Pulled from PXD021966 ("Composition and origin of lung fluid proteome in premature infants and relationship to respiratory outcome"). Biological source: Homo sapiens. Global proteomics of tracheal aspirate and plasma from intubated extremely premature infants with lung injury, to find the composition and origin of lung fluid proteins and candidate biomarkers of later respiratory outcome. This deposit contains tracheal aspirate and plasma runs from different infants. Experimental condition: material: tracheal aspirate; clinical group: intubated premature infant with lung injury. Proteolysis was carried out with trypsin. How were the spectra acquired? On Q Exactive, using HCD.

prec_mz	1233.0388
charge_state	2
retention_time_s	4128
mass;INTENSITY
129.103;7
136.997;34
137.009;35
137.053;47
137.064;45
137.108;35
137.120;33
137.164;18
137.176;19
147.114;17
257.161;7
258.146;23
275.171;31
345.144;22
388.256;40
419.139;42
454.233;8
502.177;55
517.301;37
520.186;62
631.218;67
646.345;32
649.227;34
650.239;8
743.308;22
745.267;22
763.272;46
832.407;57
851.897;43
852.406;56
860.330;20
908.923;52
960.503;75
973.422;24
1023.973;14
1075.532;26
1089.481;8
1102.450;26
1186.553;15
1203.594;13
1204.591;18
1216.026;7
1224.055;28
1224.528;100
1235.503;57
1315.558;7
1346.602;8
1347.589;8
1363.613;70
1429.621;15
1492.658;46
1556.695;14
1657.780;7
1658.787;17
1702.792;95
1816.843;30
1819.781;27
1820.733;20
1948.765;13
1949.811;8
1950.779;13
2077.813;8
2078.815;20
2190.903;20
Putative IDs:
* C[Carbamidomethyl]FQ[Ammonia-loss]TENPLEC[Carbamidomethyl]QDKGEEELQK, probability 0.75
* anything else, probability 0.25
Identified fragments: {"129.103": "y1-H2O", "147.114": "y1", "257.161": "y2-H2O", "258.146": "y2-NH3", "275.171": "y2", "345.144": "int(TEN)", "388.256": "y3", "419.139": "b3", "454.233": "int(ENPL)", "502.177": "b4-H2O", "517.301": "y4", "520.186": "b4", "631.218": "b5-H2O", "646.345": "y5", "649.227": "b5", "743.308": "int(PLEC[Carbamidomethyl]QD)", "745.267": "b6-H2O", "763.272": "b6", "832.407": "y7", "851.897": "y14²⁺", "852.406": "y14²⁺ iso1", "860.330": "b7", "908.923": "y15²⁺", "960.503": "y8", "973.422": "b8", "1023.973": "y17²⁺", "1075.532": "y9", "1102.450": "b9", "1186.553": "y10-NH3", "1203.594": "y10", "1204.591": "y10 iso1", "1224.528": "p-NH3²⁺", "1346.602": "y11-NH3", "1363.613": "y11", "1492.658": "y12", "1702.792": "y14", "1816.843": "y15", "1948.765": "b16", "2077.813": "b17", "2190.903": "b18"}